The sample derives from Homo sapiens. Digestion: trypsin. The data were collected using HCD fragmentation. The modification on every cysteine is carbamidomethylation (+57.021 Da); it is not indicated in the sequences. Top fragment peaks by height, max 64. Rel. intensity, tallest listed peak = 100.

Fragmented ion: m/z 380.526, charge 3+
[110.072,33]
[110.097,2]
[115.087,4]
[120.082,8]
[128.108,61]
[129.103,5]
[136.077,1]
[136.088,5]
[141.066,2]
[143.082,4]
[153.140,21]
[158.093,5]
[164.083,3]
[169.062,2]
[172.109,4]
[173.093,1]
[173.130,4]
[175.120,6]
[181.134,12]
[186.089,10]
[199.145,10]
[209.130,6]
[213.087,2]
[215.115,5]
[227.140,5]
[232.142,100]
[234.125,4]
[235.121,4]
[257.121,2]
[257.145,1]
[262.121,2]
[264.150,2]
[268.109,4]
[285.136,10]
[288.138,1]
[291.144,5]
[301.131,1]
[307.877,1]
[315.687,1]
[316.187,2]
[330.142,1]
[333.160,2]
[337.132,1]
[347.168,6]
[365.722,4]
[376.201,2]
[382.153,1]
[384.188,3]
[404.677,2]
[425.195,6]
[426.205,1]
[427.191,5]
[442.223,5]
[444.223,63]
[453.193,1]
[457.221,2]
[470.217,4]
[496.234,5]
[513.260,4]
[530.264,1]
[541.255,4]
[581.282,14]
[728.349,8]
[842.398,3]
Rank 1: [Acetyl]-LAANFHPDGR - 99%
Mods: acetylation on the N-terminus
Precursor neutral mass: 1138.556 Da
Order not shown by the fragments: L1-A2
Annotated peaks:
immonium H	110.072
internal-AA-CO	115.087
immonium F	120.082
a1	128.108
internal-AA	143.082
y1-NH3	158.093
y1	175.120
internal-AN	186.089
a2	199.145
b2-H2O	209.130
internal-PD	213.087
y2-NH3	215.115
b2	227.140
y2	232.142
internal-NF-CO	234.125
internal-HP	235.121
internal-NF	262.121
internal-FH	285.136
y5++	291.144
y3-NH3	330.142
internal-ANF	333.160
y3	347.168
y4-NH3	427.191
y4	444.223
y8++	457.221
internal-ANFH	470.217
internal-NFHP	496.234
y5	581.282
y6	728.349
y7	842.398